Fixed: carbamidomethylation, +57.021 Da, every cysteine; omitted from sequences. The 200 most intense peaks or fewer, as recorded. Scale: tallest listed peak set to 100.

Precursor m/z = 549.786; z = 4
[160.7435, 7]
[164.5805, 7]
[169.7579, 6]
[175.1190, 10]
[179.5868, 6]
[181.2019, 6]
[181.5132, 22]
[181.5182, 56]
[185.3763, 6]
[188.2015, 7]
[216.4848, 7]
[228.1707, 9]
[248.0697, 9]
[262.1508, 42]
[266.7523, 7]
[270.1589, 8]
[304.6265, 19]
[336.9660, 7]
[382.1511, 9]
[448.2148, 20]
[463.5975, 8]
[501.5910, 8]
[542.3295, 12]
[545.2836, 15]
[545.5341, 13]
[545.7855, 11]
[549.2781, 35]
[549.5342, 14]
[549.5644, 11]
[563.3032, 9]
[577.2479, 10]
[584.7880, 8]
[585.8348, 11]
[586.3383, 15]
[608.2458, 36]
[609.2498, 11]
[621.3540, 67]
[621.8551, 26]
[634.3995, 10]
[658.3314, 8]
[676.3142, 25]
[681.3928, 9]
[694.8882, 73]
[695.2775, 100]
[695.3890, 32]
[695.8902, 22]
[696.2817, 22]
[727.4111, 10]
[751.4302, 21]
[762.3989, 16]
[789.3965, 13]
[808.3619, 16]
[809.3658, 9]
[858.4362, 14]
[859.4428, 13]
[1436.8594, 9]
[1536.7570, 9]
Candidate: VKATAAGQKPFAAFLSCADSR
Posterior probability: 99%
Competing matches: none found
Modifications: only the fixed ones
Formula: C96H154N28O29S
Calculated monoisotopic mass: 2195.1157 Da
Matched intensity: 62%
Cleavages seen: 11 of 20
Fragment assignments: 175.1190 y1, 262.1508 y2, 448.2148 y4, 608.2458 y5, 304.6265 y5^2, 695.2775 y6, 808.3619 y7, 228.1707 b2, 542.3295 b6, 727.4111 b8, 585.8348 b12^2, 621.3540 b13^2, 694.8882 b14^2, 463.5975 b14^3, 751.4302 b15^2, 545.2836 prec-18^4, 545.5341 prec-17^4, 248.0697 SC internal, 545.7855 prec-17^4+i, 586.3383 b12^2+i, 609.2498 y5+i, 621.8551 b13^2+i, 695.3890 b14^2+i, 695.8902 b14^2+2i, 696.2817 y6+i, 809.3658 y7+i

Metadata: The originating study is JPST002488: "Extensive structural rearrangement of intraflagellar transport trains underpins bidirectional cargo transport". The sample was prepared from Chlamydomonas reinhardtii. Recorded for this sample: strain: CC-4422 (dhc1b-3, mt+); genotype: dhc1b-3 temperature-sensitive dynein-2 heavy chain mutant; material: cilia; treatment: 34 °C for 10 hours, in situ DSSO cross-linking; medium: Tris-acetate-phosphate (TAP); extract: DSSO cross-linked peptides, size exclusion chromatography fraction; fraction: SEC C4. Protein digestion was performed with trypsin. For these measurements the instrument was Orbitrap Eclipse.